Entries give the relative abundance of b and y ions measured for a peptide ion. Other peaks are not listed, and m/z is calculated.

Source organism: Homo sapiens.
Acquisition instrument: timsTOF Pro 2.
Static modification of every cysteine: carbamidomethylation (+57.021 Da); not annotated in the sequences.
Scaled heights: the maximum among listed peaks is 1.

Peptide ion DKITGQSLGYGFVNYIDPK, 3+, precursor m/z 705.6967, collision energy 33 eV
749.383:1.000 <y6>;900.479:0.921 <b9>;472.277:0.836 <y4>;258.145:0.771 <b5^2>;730.373:0.771 <b7>
848.451:0.764 <y7>;424.729:0.586 <y7^2>;1052.541:0.586 <y9>;879.938:0.571 <y16^2>;635.340:0.550 <y5>
608.306:0.521 <y10^2>;634.320:0.514 <b12^2>;800.904:0.464 <y14^2>;683.854:0.457 <b13^2>;560.785:0.428 <b11^2>
936.462:0.428 <b17^2>;995.520:0.421 <y8>;244.166:0.414 <y2>;740.875:0.407 <b14^2>;822.407:0.407 <b15^2>
1366.700:0.393 <b13>;359.193:0.386 <y3>;643.341:0.371 <b6>;1120.563:0.357 <b11>;1267.632:0.357 <b12>
843.457:0.329 <b8>;1063.542:0.329 <b10>;984.989:0.307 <b18^2>;515.282:0.271 <b5>;936.481:0.243 <y17^2>
1272.626:0.243 <y11>;1215.604:0.171 <y10>;458.261:0.157 <b4>;357.213:0.079 <b3>

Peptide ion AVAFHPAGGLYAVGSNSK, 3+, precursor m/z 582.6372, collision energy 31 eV
662.347:1.000 <y7>;921.494:0.754 <b10>;492.241:0.700 <y5>;591.310:0.513 <y6>;788.399:0.403 <y16^2>
1084.557:0.381 <b11>;808.410:0.363 <b9>;404.709:0.352 <b9^2>;435.220:0.348 <y4>;526.277:0.333 <b5>
1220.627:0.282 <y13>;679.347:0.278 <y14^2>;825.410:0.271 <y8>;234.145:0.267 <y2>;469.751:0.220 <y9^2>
938.494:0.220 <y9>;752.881:0.212 <y15^2>;610.817:0.201 <y13^2>;376.198:0.198 <b8^2>;348.188:0.190 <y3>
627.835:0.190 <b13^2>;1155.595:0.187 <b12>;461.251:0.179 <b10^2>;578.301:0.161 <b12^2>;1123.574:0.157 <y12>
694.367:0.150 <b7>;995.516:0.139 <y10>;837.934:0.092 <y17^2>;751.389:0.088 <b8>;1052.537:0.051 <y11>
623.330:0.037 <b6>

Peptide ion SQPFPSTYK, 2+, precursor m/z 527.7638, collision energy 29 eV
839.430:1.000 <y7>;595.309:0.381 <y5>;742.377:0.185 <y6>;313.151:0.097 <b3>;411.224:0.086 <y3>
498.256:0.081 <y4>;216.098:0.061 <b2>;644.304:0.053 <b6>

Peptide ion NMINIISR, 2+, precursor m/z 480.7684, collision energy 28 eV
715.446:1.000 <y6>;602.362:0.905 <y5>;488.319:0.302 <y4>;375.235:0.250 <y3>;262.151:0.130 <y2>
246.091:0.109 <b2>;586.302:0.108 <b5>;473.218:0.098 <b4>;359.175:0.079 <b3>;699.386:0.074 <b6>
846.487:0.016 <y7>

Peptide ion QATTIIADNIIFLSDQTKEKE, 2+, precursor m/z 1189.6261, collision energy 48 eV
1041.557:1.000 <b10>;1077.542:0.635 <y9>;928.473:0.606 <b9>;964.458:0.558 <y8>;814.430:0.529 <b8>
1679.849:0.519 <y14>;877.426:0.481 <y7>;515.282:0.442 <b5>;762.399:0.365 <y6>;699.404:0.308 <b7>
628.366:0.269 <b6>;1224.611:0.096 <y10>

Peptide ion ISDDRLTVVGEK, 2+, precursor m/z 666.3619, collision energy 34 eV
333.177:1.000 <y3>;432.245:0.560 <y4>;1218.632:0.545 <y11>;587.278:0.531 <b5>;700.362:0.420 <b6>
1056.568:0.399 <b10>;801.410:0.392 <b7>;745.445:0.343 <y7>;901.547:0.336 <y8>;531.314:0.175 <y5>
900.479:0.168 <b8>;999.547:0.140 <b9>;1185.611:0.070 <b11>

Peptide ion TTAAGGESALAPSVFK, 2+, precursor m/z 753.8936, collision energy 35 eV
577.334:1.000 <y5>;648.372:0.901 <y6>;761.456:0.688 <y7>;919.525:0.669 <y9>;832.493:0.446 <y8>
1162.610:0.392 <y12>;345.177:0.379 <b4>;746.332:0.343 <b9>;859.416:0.339 <b10>;402.198:0.324 <b5>
675.294:0.312 <b8>;1105.589:0.219 <y11>;1048.567:0.208 <y10>;930.453:0.206 <b11>;588.262:0.200 <b7>
1304.684:0.200 <y14>;274.140:0.185 <b3>;459.220:0.152 <b6>;480.282:0.152 <y4>;203.103:0.139 <b2>
1233.647:0.120 <y13>;1213.606:0.116 <b14>;294.181:0.109 <y2>;393.250:0.099 <y3>;1360.674:0.099 <b15>
1027.505:0.086 <b12>;1405.732:0.051 <y15>;1114.537:0.021 <b13>

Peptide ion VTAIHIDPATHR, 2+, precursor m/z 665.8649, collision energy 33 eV
750.414:1.000 <b7>;581.315:0.816 <y5>;385.245:0.712 <b4>;946.485:0.704 <y8>;522.303:0.696 <b5>
635.388:0.648 <b6>;809.426:0.616 <y7>;918.504:0.592 <b9>;272.160:0.576 <b3>;696.342:0.568 <y6>
312.178:0.296 <y2>;1130.607:0.080 <y10>